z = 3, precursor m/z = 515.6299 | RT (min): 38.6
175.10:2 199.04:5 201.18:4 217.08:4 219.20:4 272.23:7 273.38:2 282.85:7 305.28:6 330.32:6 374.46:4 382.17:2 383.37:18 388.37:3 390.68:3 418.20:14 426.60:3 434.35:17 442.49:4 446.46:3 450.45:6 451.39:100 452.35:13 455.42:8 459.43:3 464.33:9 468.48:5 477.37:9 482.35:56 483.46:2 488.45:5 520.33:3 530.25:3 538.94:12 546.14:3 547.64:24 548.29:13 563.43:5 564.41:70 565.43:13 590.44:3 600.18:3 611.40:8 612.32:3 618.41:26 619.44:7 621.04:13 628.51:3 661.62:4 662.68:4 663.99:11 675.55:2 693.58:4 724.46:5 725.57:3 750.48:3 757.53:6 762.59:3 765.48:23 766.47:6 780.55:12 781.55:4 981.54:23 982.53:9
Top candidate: (+304.21)-EALM(+15.99)SELK(+304.21) (0.80); (+304.21)-IAEM(+15.99)TDIK(+304.21) (0.20)
Another sequence also explains some of the peaks.
Measured neutral mass: 1543.868 Da
Peak identities under the best match: y1 (451.39) | y2 (564.41) | b6-H2O++ (482.35) | b3 (618.41) | b6 (981.54) | b4 (765.48) | b4++ (383.37) | b1 (434.35) | y2 iso1 (565.43) | y1 iso1 (452.35) | y4 (780.55) | b7-H2O++ (538.94) | b6 iso1 (982.53) | a2 (477.37) | y5++ (464.33) | y5-H2O++ (455.42) | b3 iso1 (619.44) | b4 iso1 (766.47) | y4 iso1 (781.55) | y3 (693.58) | a3 (590.44) | y3-H2O (675.55)

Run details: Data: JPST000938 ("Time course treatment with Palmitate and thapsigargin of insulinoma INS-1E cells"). Source organism: Rattus rattus. Recorded for this sample: material: INS-1E insulinoma cells; strain: INS-1E. Digestion of the proteins employed trypsin. The measurements used LTQ Orbitrap Velos as the mass spectrometer and CID for fragmentation. Expect fragment mass errors of up to 0.5 m/z.